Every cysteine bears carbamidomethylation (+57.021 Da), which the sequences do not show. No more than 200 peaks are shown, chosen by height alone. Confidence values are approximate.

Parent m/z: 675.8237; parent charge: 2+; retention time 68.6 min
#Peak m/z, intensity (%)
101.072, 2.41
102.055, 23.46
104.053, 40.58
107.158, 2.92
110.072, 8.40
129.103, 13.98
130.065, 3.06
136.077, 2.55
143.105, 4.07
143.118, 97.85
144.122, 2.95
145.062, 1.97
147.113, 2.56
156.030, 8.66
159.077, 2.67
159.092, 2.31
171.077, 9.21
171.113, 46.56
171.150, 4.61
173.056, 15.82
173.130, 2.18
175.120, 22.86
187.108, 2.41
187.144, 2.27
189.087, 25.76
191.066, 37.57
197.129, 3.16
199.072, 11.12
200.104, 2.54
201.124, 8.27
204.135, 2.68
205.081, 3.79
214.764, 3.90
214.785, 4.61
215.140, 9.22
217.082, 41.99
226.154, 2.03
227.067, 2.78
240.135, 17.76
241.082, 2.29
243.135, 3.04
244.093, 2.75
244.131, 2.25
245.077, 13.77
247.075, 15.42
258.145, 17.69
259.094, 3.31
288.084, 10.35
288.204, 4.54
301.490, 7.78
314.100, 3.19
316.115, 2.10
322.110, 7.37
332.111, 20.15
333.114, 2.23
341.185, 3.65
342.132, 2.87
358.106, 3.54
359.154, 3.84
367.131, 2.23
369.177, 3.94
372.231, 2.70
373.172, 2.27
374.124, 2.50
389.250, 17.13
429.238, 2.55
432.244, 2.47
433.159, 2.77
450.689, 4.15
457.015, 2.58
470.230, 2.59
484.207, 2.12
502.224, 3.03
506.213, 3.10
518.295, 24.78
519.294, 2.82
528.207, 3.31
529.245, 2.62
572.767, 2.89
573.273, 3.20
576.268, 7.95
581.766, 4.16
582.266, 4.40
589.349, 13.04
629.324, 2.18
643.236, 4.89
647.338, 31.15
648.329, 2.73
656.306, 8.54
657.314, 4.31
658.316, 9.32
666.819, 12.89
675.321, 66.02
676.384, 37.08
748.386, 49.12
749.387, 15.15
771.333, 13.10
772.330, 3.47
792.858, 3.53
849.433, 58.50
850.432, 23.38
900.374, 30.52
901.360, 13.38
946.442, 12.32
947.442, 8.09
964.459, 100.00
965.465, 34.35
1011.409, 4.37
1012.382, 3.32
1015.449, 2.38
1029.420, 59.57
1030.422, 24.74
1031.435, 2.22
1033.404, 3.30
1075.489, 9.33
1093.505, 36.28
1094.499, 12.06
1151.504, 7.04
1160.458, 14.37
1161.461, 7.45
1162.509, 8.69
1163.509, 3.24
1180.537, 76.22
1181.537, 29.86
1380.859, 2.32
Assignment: GLSEDTTEETLR (99%)
Modified residues: none; Mass error: +1.3 ppm; Matched intensity: 58%; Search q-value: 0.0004; Order taken from the database: G1-L2
Assignments: 102.055 -> imm E; 143.118 -> a2; 144.122 -> a2 isotope; 171.113 -> b2; 173.130 -> int(LS-CO); 175.120 -> y1; 187.144 -> int(TL-CO); 189.087 -> int(SE-CO); 197.129 -> int(TL-H2O); 199.072 -> int(SE-H2O); 201.124 -> int(LS); 215.140 -> int(TL); 217.082 -> int(SE); 227.067 -> int(ED-H2O); 240.135 -> b3-H2O; 241.082 -> int(EE-H2O); 245.077 -> int(ED); 258.145 -> b3; 259.094 -> int(EE); 288.204 -> y2; 314.100 -> int(SED-H2O); 332.111 -> int(SED); 333.114 -> int(SED) isotope; 369.177 -> b4-H2O; 389.250 -> y3; 433.159 -> int(SEDT); 484.207 -> b5-H2O; 518.295 -> y4; 519.294 -> y4 isotope; 581.766 -> y10-H2O²⁺; 582.266 -> y10-H2O²⁺ isotope; 629.324 -> y5-H2O; 647.338 -> y5; 666.819 -> p-H2O²⁺; 748.386 -> y6; 749.387 -> y6 isotope; 849.433 -> y7; 850.432 -> y7 isotope; 964.459 -> y8; 965.465 -> y8 isotope; 1075.489 -> y9-H2O; 1093.505 -> y9; 1094.499 -> y9 isotope; 1180.537 -> y10; 1181.537 -> y10 isotope

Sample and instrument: Conditions of this sample: organism: Gallus gallus; fraction: high-pH fraction 7. The peptides come from proteins digested with trypsin. MS/MS on Q Exactive, fragmentation by HCD.